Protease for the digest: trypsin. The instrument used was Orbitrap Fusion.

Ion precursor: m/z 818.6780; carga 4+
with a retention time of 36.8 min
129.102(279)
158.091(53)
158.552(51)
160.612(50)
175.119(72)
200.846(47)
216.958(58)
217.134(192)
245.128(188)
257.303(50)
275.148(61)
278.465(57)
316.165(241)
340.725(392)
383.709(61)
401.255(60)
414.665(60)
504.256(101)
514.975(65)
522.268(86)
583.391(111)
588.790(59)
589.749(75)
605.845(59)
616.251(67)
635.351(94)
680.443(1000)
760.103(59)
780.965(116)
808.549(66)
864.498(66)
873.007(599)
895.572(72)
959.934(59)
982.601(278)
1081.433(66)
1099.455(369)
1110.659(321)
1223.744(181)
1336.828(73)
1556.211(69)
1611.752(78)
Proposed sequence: DSSPC[+57.0215]RDPPSPFALPSHSLIQSSKPPIVVR
Estimated confidence: probable
Calculated mass: 3270.6819 Da; Share of listed intensity explained: 75%; Bonds covered: 11 of 29; Order taken from the database: D1-S10, P11-L14, P15-S16, H17-S18, S23-K24, P26-V29
Explained peaks:
y1+ +R: 175.119
y5+: 583.391
y6+ +P: 680.443
y6++: 340.725
y8+ +SK: 895.572
y9+ +S: 982.601
y10+ +Q: 1110.659
y11+ +I: 1223.744
y12+ +L: 1336.828
y14++ +HS: 780.965
y16++ +PS: 873.007
b10+: 1099.455
y1-NH3+: 158.091
y16-NH3++: 864.498
b10-H2O+: 1081.433
b11-H2O++: 589.749
internal-PF-CO: 217.134
internal-PF: 245.128
internal-PFA: 316.165
internal-PSHSL: 522.268
internal-PSHSLI: 635.351